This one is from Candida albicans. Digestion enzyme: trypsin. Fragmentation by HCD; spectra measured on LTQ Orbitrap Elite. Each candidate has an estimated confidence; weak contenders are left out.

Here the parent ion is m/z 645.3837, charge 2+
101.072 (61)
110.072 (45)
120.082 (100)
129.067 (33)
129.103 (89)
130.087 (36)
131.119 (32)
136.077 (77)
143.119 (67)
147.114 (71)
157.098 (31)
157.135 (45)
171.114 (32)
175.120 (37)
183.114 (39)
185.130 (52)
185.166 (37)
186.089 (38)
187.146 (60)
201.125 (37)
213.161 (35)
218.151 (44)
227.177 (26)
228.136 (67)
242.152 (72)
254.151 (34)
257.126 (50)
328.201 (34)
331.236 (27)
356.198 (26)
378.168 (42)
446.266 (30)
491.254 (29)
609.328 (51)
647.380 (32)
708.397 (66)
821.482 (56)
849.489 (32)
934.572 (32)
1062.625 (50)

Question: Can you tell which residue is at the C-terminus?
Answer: K, lysine.

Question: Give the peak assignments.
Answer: 129.103: y_1-H2O | 136.077: Imm-Y | 242.152: internal GAL | 147.114: y_1 | 228.136: b_3 | 143.119: internal AV-CO | 708.397: y_6 | 101.072: a_2 | 821.482: y_7 | 185.130: internal AL | 609.328: y_5 | 1062.625: y_10 | 157.135: internal AL-CO | 218.151: y_2 | 378.168: internal VYD | 201.125: y_2-NH3 | 185.166: internal IV-CO | 130.087: y_1-NH3 | 213.161: internal IV | 328.201: a_5 | 129.067: b_2 | 934.572: y_8 | 171.114: internal AV | 157.098: internal VG | 446.266: y_4 | 491.254: internal IVYD | 331.236: y_3 | 227.177: internal LI | 356.198: b_5

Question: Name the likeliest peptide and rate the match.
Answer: GAVGALIVYDIAK [probable]

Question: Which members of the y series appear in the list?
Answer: y1, y2, y3, y4, y5, y6, y7, y8 and y10.

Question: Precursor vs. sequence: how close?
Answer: Theoretical m/z = 645.3768, thus error = +10.7 ppm.

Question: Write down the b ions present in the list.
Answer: b2, b3 and b5.